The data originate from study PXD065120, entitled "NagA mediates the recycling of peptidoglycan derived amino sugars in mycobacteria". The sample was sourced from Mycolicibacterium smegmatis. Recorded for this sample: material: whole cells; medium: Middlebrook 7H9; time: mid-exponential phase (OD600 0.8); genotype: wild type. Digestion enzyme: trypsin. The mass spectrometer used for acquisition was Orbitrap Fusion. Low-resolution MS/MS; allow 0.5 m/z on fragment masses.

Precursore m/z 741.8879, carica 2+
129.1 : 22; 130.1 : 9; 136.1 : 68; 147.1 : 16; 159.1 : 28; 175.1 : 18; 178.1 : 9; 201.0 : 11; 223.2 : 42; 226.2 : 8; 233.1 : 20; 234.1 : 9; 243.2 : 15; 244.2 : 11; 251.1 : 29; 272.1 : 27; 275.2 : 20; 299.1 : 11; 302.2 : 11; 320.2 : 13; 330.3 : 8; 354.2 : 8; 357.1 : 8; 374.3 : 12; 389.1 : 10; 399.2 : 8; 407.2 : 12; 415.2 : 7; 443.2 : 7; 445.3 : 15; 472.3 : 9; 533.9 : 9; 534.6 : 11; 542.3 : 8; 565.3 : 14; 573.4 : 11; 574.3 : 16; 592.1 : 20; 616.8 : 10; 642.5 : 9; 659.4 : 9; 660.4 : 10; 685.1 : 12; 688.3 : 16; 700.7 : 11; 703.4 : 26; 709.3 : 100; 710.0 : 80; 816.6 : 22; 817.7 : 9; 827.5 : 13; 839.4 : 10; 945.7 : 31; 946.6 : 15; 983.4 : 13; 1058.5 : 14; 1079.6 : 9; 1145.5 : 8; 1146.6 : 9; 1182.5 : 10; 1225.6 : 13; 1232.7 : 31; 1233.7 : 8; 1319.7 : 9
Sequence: YSSSLELEEAVKK (confidence 99%)
Monoisotopic mass: 1481.7613 Da | Bond coverage: 12 of 12 | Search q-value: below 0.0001 | Protein: Alanine dehydrogenase (ald, A0QVQ8) | Protein's organism: Mycolicibacterium smegmatis | Precursor neutral mass: 1481.761 Da | Residues the ladder does not order: none
Ion assignments:
y1-H2O 129.1
y1 147.1
a2 223.2
b2-H2O 233.1
b2 251.1
y2 275.2
b3-H2O 320.2
y3 374.3
b4-H2O 407.2
y4 445.3
y10++ 573.4
y5 574.3
y11++ 616.8
y6 703.4
y7 816.6
y7 isotope 817.7
y8 945.7
y8 isotope 946.6
y9 1058.5
y10 1145.5
y11 1232.7
y11 isotope 1233.7
y12 1319.7